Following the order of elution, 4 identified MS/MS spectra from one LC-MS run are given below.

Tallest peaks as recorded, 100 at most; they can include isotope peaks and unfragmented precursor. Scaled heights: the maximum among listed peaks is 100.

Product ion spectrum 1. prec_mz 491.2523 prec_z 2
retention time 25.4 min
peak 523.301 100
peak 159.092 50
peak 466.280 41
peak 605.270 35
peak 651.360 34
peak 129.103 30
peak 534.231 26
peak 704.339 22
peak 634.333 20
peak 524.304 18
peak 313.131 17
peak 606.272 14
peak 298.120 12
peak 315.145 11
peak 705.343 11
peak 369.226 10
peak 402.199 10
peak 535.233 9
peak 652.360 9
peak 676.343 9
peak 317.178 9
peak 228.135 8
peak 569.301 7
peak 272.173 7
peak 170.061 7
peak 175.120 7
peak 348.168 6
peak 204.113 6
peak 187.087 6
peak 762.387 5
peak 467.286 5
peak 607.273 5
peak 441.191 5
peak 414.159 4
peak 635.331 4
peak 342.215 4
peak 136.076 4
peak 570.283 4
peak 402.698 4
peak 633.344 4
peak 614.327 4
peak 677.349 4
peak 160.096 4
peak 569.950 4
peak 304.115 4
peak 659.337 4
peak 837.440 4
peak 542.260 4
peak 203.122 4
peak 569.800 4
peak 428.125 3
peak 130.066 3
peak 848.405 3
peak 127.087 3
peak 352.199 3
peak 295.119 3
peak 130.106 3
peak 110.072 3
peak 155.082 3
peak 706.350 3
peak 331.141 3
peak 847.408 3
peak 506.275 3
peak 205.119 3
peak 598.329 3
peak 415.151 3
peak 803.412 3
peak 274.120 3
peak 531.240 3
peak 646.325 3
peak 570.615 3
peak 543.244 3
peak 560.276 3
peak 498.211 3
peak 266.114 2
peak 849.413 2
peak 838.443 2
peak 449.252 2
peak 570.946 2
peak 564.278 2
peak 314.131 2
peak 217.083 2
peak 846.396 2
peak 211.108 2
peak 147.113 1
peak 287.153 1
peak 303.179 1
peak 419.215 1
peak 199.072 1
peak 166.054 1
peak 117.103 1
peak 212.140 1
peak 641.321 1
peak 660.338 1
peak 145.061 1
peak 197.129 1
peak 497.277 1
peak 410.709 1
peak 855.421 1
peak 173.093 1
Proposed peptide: GSWQGPPPR [very high, 99%]
Modified residues: none
Labelled peaks: 127.087: int GP-28 | 145.061: b2 | 155.082: int GP | 159.092: imm W | 160.096: imm W M+1 | 175.120: y1 | 272.173: y2 | 274.120: int SW | 287.153: int WQ-28 | 313.131: b3-18 | 314.131: b3-18 M+1 | 315.145: int WQ | 331.141: b3 | 352.199: y3-17 | 369.226: y3 | 410.709: y7-17^2 | 441.191: b4-18 | 449.252: y4-17 | 466.280: y4 | 467.286: y4 M+1 | 498.211: b5-18 | 506.275: y5-17 | 523.301: y5 | 524.304: y5 M+1 | 634.333: y6-17 | 635.331: y6-17 M+1 | 651.360: y6 | 652.360: y6 M+1 | 837.440: y7 | 838.443: y7 M+1

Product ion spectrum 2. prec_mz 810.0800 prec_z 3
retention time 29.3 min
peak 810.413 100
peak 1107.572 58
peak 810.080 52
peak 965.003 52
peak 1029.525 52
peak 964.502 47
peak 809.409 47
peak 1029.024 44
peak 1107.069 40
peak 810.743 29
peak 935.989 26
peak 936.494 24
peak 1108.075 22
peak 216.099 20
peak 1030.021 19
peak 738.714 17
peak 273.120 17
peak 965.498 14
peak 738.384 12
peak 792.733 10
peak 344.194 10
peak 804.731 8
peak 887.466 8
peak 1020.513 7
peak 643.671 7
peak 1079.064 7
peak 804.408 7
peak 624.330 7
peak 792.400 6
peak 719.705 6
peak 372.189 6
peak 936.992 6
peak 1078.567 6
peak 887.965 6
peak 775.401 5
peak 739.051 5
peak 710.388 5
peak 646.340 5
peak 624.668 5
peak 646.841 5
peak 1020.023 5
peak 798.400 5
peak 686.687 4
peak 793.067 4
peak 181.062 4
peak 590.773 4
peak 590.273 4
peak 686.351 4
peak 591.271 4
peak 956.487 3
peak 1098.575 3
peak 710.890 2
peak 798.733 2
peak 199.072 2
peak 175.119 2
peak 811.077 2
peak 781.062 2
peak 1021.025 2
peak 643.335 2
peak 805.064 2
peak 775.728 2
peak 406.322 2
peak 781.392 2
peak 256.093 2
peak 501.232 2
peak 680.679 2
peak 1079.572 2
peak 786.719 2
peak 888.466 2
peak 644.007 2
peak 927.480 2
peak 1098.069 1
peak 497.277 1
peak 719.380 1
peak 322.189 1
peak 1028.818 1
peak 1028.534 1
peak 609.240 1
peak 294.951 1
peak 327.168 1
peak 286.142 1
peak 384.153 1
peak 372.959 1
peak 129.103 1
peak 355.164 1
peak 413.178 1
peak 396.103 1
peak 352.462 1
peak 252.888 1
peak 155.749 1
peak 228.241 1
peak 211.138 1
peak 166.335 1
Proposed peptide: SQGVEGPPQEKGPGSWQGPPPRR [high, 90%]
Modified residues: none
Labelled peaks: 175.119: y1 | 199.072: b2-17 | 216.099: b2 | 256.093: b3-17 | 273.120: b3 | 286.142: int GVE | 344.194: a4 | 355.164: b4-17 | 372.189: b4 | 497.277: y8^2 | 501.232: b5 | 646.340: y12^2 | 646.841: y12^2 M+1 | 710.388: y13^2 | 710.890: y13^2 M+1 | 738.384: y21^3 | 738.714: y21^3 M+1 | 739.051: y21^3 M+2 | 804.408: parent-17^3 | 810.080: parent^3 | 810.413: parent^3 M+1 | 810.743: parent^3 M+2 | 811.077: parent^3 M+3 | 887.466: y16^2 | 887.965: y16^2 M+1 | 888.466: y16^2 M+2 | 927.480: y17-17^2 | 935.989: y17^2 | 936.494: y17^2 M+1 | 936.992: y17^2 M+2 | 964.502: y18^2 | 965.003: y18^2 M+1 | 965.498: y18^2 M+2 | 1020.023: y19-18^2 | 1020.513: y19-17^2 | 1029.024: y19^2 | 1029.525: y19^2 M+1 | 1030.021: y19^2 M+2 | 1078.567: y20^2 | 1079.064: y20^2 M+1 | 1079.572: y20^2 M+2 | 1098.069: y21-18^2 | 1098.575: y21-18^2 M+1 | 1107.069: y21^2 | 1107.572: y21^2 M+1 | 1108.075: y21^2 M+2

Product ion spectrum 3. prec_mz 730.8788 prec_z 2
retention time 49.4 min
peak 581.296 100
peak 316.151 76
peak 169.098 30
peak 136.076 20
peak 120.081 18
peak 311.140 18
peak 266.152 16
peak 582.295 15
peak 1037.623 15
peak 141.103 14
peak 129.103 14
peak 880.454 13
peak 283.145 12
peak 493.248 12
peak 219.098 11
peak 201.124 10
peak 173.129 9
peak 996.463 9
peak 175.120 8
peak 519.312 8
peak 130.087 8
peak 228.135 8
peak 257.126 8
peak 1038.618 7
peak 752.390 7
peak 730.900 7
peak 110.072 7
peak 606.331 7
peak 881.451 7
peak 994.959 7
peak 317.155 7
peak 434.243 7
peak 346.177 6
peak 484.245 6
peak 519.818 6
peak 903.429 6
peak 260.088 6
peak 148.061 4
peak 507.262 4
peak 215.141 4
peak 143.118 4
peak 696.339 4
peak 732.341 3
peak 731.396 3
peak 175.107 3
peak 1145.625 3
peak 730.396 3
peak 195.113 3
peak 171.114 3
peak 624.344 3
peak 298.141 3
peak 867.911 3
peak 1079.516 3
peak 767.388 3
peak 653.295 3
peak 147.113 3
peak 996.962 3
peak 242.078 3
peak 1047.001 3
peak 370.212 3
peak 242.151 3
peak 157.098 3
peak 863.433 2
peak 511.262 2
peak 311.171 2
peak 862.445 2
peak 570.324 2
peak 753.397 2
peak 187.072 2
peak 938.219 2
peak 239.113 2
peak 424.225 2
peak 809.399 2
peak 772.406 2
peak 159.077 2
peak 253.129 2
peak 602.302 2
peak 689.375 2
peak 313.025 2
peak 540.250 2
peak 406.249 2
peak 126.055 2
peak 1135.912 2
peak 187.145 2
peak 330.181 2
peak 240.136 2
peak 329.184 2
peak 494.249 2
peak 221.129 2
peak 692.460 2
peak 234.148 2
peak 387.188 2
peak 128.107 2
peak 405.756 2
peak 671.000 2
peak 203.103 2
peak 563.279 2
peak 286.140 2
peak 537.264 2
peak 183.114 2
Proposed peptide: YFISLQQPPAPAE [very high, 99%]
Modified residues: none
Labelled peaks: 120.081: imm F | 136.076: imm Y | 141.103: int PA-28 | 148.061: y1 | 169.098: int PA | 173.129: int IS-28 | 183.114: int IS-18 | 195.113: int PP | 201.124: int IS | 219.098: y2 | 240.136: int APA | 242.151: int LQ | 257.126: int QQ | 266.152: int PPA | 283.145: a2 | 298.141: y3-18 | 311.140: b2 | 311.171: int SLQ-18 | 316.151: y3 | 317.155: y3 M+1 | 329.184: int SLQ | 370.212: int LQQ | 387.188: y4 | 424.225: b3 | 434.243: int PPAPA | 484.245: y5 | 493.248: b4-18 | 494.249: b4-18 M+1 | 511.262: b4 | 563.279: y6-18 | 581.296: y6 | 582.295: y6 M+1 | 606.331: b5-18 | 624.344: b5 | 862.445: b7-18 | 863.433: b7-17 | 880.454: b7 | 881.451: b7 M+1

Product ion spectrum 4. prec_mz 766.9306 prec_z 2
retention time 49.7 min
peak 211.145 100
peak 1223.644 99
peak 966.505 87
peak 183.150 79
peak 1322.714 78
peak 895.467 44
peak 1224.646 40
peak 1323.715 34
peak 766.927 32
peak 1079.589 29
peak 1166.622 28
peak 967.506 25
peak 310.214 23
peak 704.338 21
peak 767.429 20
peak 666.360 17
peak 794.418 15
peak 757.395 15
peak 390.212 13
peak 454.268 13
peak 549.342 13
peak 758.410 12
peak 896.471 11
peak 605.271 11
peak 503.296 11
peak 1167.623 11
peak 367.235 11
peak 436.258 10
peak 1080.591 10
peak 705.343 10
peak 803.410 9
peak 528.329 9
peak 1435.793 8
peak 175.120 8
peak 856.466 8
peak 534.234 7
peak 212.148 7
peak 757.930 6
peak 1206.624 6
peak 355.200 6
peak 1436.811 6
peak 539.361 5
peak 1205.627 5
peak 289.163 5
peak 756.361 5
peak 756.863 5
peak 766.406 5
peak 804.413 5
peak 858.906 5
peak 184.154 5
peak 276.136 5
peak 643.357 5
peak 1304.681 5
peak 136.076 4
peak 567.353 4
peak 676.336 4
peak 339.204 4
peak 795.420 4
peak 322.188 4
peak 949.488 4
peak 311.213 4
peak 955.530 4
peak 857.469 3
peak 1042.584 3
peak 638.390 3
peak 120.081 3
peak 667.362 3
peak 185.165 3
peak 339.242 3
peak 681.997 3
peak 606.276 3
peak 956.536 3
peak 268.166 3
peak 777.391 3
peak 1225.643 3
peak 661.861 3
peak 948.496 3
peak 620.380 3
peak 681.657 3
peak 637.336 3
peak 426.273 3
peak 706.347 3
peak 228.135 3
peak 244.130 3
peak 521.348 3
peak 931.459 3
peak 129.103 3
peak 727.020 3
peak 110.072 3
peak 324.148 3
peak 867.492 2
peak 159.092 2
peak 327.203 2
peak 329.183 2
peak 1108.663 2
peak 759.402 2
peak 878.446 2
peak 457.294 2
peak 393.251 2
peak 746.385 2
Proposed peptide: PLVGSIATQYLTNR [very high, 99%]
Modified residues: none
Labelled peaks: 136.076: imm Y | 175.120: y1 | 183.150: a2 | 184.154: a2 M+1 | 211.145: b2 | 212.148: b2 M+1 | 244.130: int VGS | 289.163: y2 | 310.214: b3 | 329.183: int LTN | 339.242: a4 | 367.235: b4 | 390.212: y3 | 426.273: a5 | 436.258: b5-18 | 454.268: b5 | 503.296: y4 | 539.361: a6 | 549.342: b6-18 | 567.353: b6 | 620.380: b7-18 | 638.390: b7 | 661.861: y12^2 | 666.360: y5 | 667.362: y5 M+1 | 757.930: parent-18^2 | 758.410: parent-17^2 | 766.927: parent^2 | 767.429: parent^2 M+1 | 777.391: y6-17 | 794.418: y6 | 795.420: y6 M+1 | 867.492: b9 | 878.446: y7-17 | 895.467: y7 | 896.471: y7 M+1 | 948.496: y8-18 | 966.505: y8 | 967.506: y8 M+1 | 1079.589: y9 | 1080.591: y9 M+1 | 1166.622: y10 | 1167.623: y10 M+1 | 1205.627: y11-18 | 1206.624: y11-17 | 1223.644: y11 | 1224.646: y11 M+1 | 1225.643: y11 M+2 | 1322.714: y12 | 1323.715: y12 M+1 | 1435.793: y13

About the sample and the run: Taxonomy: Homo sapiens. Fragmentation was carried out by HCD.